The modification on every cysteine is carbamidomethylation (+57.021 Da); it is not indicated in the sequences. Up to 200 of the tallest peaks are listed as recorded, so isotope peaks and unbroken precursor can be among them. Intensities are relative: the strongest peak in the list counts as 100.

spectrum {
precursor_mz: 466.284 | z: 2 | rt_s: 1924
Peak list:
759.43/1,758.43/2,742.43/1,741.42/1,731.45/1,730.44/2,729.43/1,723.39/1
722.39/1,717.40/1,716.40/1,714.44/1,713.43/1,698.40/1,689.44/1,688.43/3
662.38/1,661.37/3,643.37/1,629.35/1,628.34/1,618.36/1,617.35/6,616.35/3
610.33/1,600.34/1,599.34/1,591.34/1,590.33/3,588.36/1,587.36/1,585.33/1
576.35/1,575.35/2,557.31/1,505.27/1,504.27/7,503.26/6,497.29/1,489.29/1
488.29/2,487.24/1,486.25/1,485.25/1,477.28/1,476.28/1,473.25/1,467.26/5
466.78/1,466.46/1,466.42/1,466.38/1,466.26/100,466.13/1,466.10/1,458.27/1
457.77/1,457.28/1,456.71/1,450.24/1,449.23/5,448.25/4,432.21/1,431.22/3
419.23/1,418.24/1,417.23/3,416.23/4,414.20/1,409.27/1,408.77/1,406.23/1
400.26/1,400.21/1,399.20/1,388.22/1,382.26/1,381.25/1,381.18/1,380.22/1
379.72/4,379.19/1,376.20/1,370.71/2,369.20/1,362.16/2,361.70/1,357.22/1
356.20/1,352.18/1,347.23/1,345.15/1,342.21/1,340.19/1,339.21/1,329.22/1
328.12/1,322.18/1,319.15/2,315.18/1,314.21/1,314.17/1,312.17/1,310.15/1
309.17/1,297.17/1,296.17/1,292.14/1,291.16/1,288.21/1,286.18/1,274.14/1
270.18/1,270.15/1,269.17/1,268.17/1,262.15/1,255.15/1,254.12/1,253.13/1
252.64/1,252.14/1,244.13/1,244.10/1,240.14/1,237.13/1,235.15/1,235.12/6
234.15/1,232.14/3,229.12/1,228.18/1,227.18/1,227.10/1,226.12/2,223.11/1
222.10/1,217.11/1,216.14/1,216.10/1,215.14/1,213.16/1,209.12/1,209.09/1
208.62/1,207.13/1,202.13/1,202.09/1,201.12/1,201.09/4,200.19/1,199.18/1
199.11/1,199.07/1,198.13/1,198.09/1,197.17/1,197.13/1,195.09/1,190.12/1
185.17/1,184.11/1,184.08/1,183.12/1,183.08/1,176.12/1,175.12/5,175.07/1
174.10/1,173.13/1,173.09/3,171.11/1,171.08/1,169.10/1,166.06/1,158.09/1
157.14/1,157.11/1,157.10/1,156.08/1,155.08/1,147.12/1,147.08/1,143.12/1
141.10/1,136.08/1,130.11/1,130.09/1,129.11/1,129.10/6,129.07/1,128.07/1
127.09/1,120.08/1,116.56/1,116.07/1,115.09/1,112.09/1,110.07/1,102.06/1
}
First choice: DKLVELSK [high]
Modifications: none
Chemical formula: C41H74N10O14
Bonds covered: 7 of 7
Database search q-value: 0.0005
Precursor neutral mass: 930.553 Da
Residues the ladder does not order: none
Marked peaks: {"147.12": "y1 +K", "234.15": "y2 +S", "347.23": "y3 +L", "476.28": "y4 +E", "575.35": "y5 +V", "688.43": "y6 +L", "408.77": "y7^2 +K", "244.13": "b2 +DK", "357.22": "b3 +L", "585.33": "b5 +VE", "129.10": "y1-H2O", "130.09": "y1-NH3", "458.27": "y4-H2O", "400.26": "y7-NH3^2", "226.12": "b2-H2O", "227.10": "b2-NH3", "339.21": "b3-H2O", "340.19": "b3-NH3", "216.14": "a2", "329.22": "a3", "457.28": "prec-H2O^2", "457.77": "prec-NH3^2", "102.06": "imm(E)", "130.11": "y1-H2O 13C", "409.27": "y7^2 13C", "477.28": "y4 13C", "576.35": "y5 13C", "689.44": "y6 13C"}

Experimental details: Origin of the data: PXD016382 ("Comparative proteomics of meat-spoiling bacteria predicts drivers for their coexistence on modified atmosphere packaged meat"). Experimental condition: material: bacterial cells; medium: meat simulation medium; time: exponential growth phase. Proteolysis: trypsin. Spectra were acquired by HCD fragmentation; the instrument was Q Exactive HF-X.